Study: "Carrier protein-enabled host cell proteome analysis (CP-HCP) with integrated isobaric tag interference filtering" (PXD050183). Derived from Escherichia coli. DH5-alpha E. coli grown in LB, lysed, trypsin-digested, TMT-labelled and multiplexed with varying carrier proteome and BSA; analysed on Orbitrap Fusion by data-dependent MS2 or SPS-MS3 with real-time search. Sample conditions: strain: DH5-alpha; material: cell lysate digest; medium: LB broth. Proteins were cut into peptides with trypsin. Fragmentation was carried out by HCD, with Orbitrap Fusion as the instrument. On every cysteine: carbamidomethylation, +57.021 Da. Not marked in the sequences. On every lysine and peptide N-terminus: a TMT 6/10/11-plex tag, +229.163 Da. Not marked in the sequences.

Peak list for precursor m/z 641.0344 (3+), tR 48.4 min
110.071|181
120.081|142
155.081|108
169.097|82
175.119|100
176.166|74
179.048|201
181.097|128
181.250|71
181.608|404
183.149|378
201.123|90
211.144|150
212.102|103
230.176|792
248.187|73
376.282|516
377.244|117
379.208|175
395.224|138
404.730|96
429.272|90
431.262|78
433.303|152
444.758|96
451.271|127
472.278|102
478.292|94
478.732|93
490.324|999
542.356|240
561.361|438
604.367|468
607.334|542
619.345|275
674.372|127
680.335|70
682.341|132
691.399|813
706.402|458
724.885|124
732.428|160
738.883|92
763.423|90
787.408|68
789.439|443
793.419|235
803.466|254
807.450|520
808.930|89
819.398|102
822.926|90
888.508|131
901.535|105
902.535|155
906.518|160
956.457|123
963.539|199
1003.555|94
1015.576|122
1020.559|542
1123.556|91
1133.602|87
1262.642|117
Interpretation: FTEVTVGGPLSNNK 0.99
Formula: C80[13C]8H143N19[15N]2O26
Calculated monoisotopic mass: 1920.0722 Da
Mass error: +4.8 ppm
Bond coverage: 12 of 13
From protein: Pyruvate kinase II (pykA, P21599)
Location: 147-160
Observed mass: 1920.081 Da
Cleavage: one end was not made by the enzyme
Stretches of unproven order: P9-L10
Fragment assignments:
y2 490.32
y4 691.40
b3 607.33
b8 1020.56
b5 807.45
y1 376.28
y3 604.37
b4 706.40
b5-H2O 789.44
PL-CO internal 183.15
b7 963.54
b6 906.52
PL internal 211.14
imm F 120.08
b6-H2O 888.51
y4-NH3 674.37
y6^2+ 451.27
y8 1015.58
b1 377.24
GP internal 155.08
y6 901.54
GGP internal 212.10
b2 478.29
VT internal 201.12